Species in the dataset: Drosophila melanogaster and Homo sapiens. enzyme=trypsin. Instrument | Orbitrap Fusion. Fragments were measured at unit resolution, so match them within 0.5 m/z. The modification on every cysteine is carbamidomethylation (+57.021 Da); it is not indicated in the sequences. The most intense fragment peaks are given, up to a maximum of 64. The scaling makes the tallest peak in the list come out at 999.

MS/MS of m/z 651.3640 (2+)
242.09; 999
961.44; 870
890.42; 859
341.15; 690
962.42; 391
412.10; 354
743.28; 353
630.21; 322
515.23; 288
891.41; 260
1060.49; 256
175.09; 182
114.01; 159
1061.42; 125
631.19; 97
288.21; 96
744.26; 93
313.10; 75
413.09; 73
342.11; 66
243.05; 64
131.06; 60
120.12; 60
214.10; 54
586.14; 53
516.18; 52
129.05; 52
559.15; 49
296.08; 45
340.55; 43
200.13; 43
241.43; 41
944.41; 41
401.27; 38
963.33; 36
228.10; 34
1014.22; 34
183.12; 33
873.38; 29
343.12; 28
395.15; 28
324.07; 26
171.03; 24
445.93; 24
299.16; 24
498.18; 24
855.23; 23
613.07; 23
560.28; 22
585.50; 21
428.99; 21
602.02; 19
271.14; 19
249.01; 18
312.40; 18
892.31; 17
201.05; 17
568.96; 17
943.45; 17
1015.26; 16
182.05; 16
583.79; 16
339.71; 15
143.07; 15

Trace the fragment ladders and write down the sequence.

Taking the precursor at m/z 651.3640 with its charge of 2+, we get a neutral mass of 1300.713 Da.

y ions in order from the C-terminus, measured from water plus a proton (19.018):
y1 175.09: +156.07 = R
y2 288.21: +113.12 = L/I
y3 401.27: +113.06 = L/I
y4 515.23: +113.96 = N
y5 630.21: +114.98 = D
y6 743.28: +113.07 = L/I
y7 890.42: +147.14 = F
y8 961.44: +71.02 = A
y9 1060.49: +99.05 = V
Beyond the last y ion, up to the whole peptide (MH+): 241.23 = possibly K/Q + L/I (order not shown)

The b ions, taken from the N-terminus, build up from a proton (1.007):
b1 114.01: +113.00 = maybe L/I
b2 242.09: +128.08 = K/Q
b3 341.15: +99.06 = V
b4 412.10: +70.95 = A
b5 559.15: +147.05 = F

So far the sequence reads {113.00}(K/Q)VAFLDNLLR, with masses in place of the unread parts. Leu and Ile weigh the same, so both are written L.

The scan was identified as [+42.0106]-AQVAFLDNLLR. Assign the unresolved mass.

113.00: [+42.0106]-A, 113.048 by calculation
The peptide's calculated mass is 1300.714 Da.

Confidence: 0.99
Annotation: 242.09 b2; 961.44 y8; 890.42 y7; 341.15 b3; 962.42 y8 M+1; 412.10 b4; 743.28 y6; 630.21 y5; 515.23 y4; 891.41 y7 M+1; 1060.49 y9; 175.09 y1; 114.01 b1; 1061.42 y9 M+1; 631.19 y5 M+1; 288.21 y2; 744.26 y6 M+1; 313.10 a3; 413.09 b4 M+1; 120.12 Imm-F; 214.10 a2; 516.18 y4 M+1; 559.15 b5; 944.41 y8-NH3; 401.27 y3; 395.15 b4-NH3; 324.07 b3-NH3; 498.18 y4-NH3; 560.28 b5 M+1; 943.45 y8-H2O